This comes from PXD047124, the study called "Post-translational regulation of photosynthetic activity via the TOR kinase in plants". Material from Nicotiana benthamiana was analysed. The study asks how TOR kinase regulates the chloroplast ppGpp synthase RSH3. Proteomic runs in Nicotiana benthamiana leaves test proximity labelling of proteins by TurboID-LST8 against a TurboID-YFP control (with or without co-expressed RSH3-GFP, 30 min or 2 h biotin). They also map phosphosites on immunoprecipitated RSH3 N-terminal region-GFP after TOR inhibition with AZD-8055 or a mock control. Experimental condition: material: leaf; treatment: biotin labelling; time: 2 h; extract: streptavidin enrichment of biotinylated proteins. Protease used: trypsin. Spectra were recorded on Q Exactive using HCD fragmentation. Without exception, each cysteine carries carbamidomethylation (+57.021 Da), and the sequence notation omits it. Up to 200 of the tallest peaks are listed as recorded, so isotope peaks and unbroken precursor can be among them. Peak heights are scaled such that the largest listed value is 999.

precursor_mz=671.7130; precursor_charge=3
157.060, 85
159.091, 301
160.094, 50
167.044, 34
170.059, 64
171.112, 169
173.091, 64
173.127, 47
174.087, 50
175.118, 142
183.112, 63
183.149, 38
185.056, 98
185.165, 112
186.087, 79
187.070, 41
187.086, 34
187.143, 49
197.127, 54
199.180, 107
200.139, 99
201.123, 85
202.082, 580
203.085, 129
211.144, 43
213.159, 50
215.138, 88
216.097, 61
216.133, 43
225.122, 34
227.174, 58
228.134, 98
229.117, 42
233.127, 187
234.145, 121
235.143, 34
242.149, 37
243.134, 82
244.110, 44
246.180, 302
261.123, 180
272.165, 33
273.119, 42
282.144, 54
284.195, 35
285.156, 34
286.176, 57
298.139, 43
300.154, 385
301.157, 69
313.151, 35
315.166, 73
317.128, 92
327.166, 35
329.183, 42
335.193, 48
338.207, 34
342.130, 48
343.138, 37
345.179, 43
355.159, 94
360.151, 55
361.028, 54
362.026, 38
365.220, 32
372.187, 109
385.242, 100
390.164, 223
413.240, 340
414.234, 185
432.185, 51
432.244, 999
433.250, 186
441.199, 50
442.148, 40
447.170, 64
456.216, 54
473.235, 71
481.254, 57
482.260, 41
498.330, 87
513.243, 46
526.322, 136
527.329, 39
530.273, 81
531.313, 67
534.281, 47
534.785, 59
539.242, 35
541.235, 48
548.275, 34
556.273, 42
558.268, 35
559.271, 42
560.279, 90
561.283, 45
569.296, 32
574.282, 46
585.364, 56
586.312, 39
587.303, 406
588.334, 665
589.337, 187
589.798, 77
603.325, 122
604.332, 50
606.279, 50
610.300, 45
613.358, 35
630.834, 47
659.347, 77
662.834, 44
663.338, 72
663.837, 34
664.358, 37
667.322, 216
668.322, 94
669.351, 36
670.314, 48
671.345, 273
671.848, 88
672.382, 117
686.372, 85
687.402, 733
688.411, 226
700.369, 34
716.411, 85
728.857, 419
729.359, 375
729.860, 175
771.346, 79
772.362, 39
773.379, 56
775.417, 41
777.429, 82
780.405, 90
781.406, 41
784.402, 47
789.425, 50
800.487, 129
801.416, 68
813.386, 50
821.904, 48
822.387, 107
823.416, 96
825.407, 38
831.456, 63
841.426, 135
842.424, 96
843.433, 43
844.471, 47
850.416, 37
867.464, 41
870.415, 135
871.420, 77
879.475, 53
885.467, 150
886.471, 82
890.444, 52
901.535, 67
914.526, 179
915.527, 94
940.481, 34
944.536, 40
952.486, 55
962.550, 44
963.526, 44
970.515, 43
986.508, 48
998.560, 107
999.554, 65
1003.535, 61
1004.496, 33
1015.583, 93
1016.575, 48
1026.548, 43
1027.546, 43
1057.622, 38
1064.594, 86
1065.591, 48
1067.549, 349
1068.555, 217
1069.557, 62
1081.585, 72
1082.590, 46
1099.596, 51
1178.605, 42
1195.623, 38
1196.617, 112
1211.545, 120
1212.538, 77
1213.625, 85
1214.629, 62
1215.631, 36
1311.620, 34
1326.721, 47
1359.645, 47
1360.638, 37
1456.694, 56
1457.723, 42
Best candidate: LGELISSGQLTNIVGVPTSK, 80%; LGELLSSGQLTNIVGVPTSK, 20%
Mass alone cannot separate the I and L versions.
Peaks accounted for (top candidate): y_2 (234.145) | y_3 (335.193) | y_4 (432.244) | y_5 (531.313) | y_6 (588.334) | y_7 (687.402) | y_8 (800.487) | y_9 (914.526) | y_10 (1015.583) | b_2 (171.112) | b_3 (300.154) | b_4 (413.240) | b_5 (526.322) | b_6 (613.358) | b_9 (885.467) | b_10 (998.560) | b_11 (1099.596) | b_13 (1326.721) | y_2-H2O (216.133) | y_3-H2O 2+ (159.091) | y_4-H2O (414.234) | b_3-H2O (282.144) | b_9-H2O (867.464) | b_11-H2O (1081.585) | b_12-H2O (1195.623) | b_12-NH3 (1196.617) | a_4 (385.242) | a_5 (498.330) | int. SGQ (273.119) | int. LTN (329.183) | int. ISSG (345.179) | int. SSGQ (360.151) | b_3 13C (301.157) | y_4 13C (433.250) | b_5 13C (527.329) | y_6 13C (589.337) | y_7 13C (688.411) | b_9 13C (886.471) | y_9 13C (915.527) | b_11-H2O 13C (1082.590)
Likely also present: SNLGWPYEPFHVPEDVK [z=3] - b_2 (202.082) | y_2 (246.180) | b_3 (315.166) | b_4 (372.187) | b_5 (558.268) | y_5 (587.303) | y_6 (686.372) | y_9 (1067.549)